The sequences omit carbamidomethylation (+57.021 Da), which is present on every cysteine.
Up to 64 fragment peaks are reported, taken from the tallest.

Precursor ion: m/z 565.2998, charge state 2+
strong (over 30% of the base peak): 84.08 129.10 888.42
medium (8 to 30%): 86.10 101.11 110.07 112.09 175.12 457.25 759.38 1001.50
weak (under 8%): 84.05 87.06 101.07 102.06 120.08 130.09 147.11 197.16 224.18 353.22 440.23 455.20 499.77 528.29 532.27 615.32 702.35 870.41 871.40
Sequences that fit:
  KLEGSSAPANR 0.99
Theoretical neutral mass: 1128.5887 Da | Precursor mass error: -3.3 ppm | Intensity explained: 67% | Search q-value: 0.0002
Identified fragments: {"immonium E-H2O": 84.05, "immonium K-NH3": 84.08, "immonium L/I": 86.10, "immonium N": 87.06, "a1": 101.11, "immonium E": 102.06, "immonium R-NH3": 112.09, "y1": 175.12, "b2-H2O": 224.18, "b3-H2O": 353.22, "y4-NH3": 440.23, "y4": 457.25, "y5": 528.29, "y6": 615.32, "y7": 702.35, "y8": 759.38, "y9-H2O": 870.41, "y9-NH3": 871.40, "y9": 888.42, "y10": 1001.50}

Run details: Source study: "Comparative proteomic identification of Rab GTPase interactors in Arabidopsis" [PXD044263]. Origin (species): Arabidopsis thaliana. Conditions of this sample: strain: Col-0; material: roots; treatment: naphthyl acetic acid; dose: 5 µM; time: 3 days after treatment (17 days growth); medium: 0.3x Murashige and Skoog, 1% sucrose, liquid; extract: anti-GFP co-immunoprecipitation of crosslinked microsomes. Digestion: trypsin. The data come from Q Exactive.